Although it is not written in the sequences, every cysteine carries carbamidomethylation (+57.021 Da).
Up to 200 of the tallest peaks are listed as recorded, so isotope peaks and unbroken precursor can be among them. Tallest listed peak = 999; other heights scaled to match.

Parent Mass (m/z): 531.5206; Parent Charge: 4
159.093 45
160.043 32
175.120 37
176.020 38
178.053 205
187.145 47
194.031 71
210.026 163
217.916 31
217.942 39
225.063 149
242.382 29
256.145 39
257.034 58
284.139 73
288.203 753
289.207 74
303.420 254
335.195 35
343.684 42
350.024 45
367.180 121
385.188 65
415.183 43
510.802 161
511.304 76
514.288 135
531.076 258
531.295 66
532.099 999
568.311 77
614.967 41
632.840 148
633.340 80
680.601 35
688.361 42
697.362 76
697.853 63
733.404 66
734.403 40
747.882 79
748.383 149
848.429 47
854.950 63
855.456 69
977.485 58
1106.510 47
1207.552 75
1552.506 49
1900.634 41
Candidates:
* MPWTITEEDYAKRVDLR | near certain
Formula: C94H147N25O29S; Theoretical neutral mass: 2122.0517 Da; Precursor mass error: +0.7 ppm; Explained intensity: 36%; Bonds covered: 8 of 16; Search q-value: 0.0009; Protein: Exosome complex exonuclease RRP44 (Dvir\GJ23805, B4LXN5); Protein positions: 461-477; Organism: Drosophila virilis; Measured neutral mass: 2122.053 Da
Interpreted peaks:
288.20,y2
510.80,y8++
632.84,y10++
367.18,int(PWT-H2O)
633.34,y10++ isotope
747.88,y12++
568.31,y9++
511.30,y8++ isotope
697.36,y11++
289.21,y2 isotope
855.46,y14++ isotope
385.19,int(PWT)
854.95,y14++
159.09,imm W
415.18,b3
688.36,y11-H2O++
175.12,y1

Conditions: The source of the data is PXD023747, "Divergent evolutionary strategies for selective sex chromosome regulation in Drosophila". Material from Drosophila virilis was analysed. FLAG pull-down; on-bead trypsin digestion, reduction, alkylation, desalting; Ultimate 3000 nanoLC, 15 cm ReproSil C18-AQ column, 50-min acetonitrile gradient; Q Exactive HF, data-dependent top-10 acquisition, label-free. Recorded for this sample: treatment: FLAG-only control pull-down; extract: anti-FLAG affinity purification, on-bead tryptic digest. Proteins were cut into peptides with trypsin. Instrument: Q Exactive HF; fragmentation: HCD.